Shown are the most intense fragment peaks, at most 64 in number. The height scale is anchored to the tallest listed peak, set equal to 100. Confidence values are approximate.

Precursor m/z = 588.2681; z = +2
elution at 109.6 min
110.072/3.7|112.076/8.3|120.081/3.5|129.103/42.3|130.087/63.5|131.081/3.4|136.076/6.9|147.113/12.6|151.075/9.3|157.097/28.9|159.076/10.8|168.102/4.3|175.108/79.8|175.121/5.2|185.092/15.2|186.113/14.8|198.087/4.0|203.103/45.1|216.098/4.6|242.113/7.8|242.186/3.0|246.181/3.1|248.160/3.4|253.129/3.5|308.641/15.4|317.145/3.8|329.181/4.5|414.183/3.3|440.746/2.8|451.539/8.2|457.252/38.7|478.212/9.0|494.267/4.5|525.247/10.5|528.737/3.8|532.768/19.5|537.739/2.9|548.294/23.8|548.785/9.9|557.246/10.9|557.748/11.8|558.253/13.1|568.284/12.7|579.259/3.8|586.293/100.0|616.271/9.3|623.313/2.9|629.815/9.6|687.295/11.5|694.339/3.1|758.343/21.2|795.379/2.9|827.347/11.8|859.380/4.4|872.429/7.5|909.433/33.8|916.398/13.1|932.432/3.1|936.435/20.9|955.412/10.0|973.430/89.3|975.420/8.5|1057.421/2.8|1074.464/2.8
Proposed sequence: TTGGTAEM(ox)YTK
Chance of being right: 99%
Theoretical neutral mass: 1174.5176 Da
Precursor error: +3.4 ppm
Explained intensity: 55%
Backbone bonds with an ion: 9 of 10
From protein: Ribosyldihydronicotinamide dehydrogenase [quinone] (NQO2, P16083)
Protein positions: 148-158
Observed mass: 1174.522 Da
Order not fixed by the main ion series: M8-Y9
Peak annotations:
110.072/3.7 none|112.076/8.3 none|120.081/3.5 none|129.103/42.3 y1-H2O|130.087/63.5 y1-NH3|131.081/3.4 int. TG-CO|136.076/6.9 immonium Y|147.113/12.6 y1|151.075/9.3 none|157.097/28.9 none|159.076/10.8 int. TG|168.102/4.3 none|175.108/79.8 a2|175.121/5.2 none|185.092/15.2 b2-H2O|186.113/14.8 none|198.087/4.0 int. TGG-H2O|203.103/45.1 b2|216.098/4.6 int. TGG|242.113/7.8 b3-H2O|242.186/3.0 none|246.181/3.1 none|248.160/3.4 y2|253.129/3.5 none|308.641/15.4 none|317.145/3.8 b4|329.181/4.5 none|414.183/3.3 none|440.746/2.8 none|451.539/8.2 none|457.252/38.7 none|478.212/9.0 y9-H2O++|494.267/4.5 none|525.247/10.5 none|528.737/3.8 y10-H2O++|532.768/19.5 none|537.739/2.9 y10++|548.294/23.8 none|548.785/9.9 none|557.246/10.9 none|557.748/11.8 none|558.253/13.1 y4|568.284/12.7 none|579.259/3.8 p-H2O++|586.293/100.0 none|616.271/9.3 none|623.313/2.9 none|629.815/9.6 none|687.295/11.5 y5|694.339/3.1 y6-CH4SO|758.343/21.2 y6|795.379/2.9 y7-CH4SO|827.347/11.8 none|859.380/4.4 y7|872.429/7.5 none|909.433/33.8 y9-CH4SO|916.398/13.1 y8|932.432/3.1 none|936.435/20.9 none|955.412/10.0 y9-H2O|973.430/89.3 y9|975.420/8.5 none|1057.421/2.8 none|1074.464/2.8 y10

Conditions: The sample analysed here came from Homo sapiens. Experimental condition: extract: multidrug inhibitor bead kinase enrichment; method: 2 m monolithic silica-C18 column, Q Exactive. MS2 fragmentation method: HCD.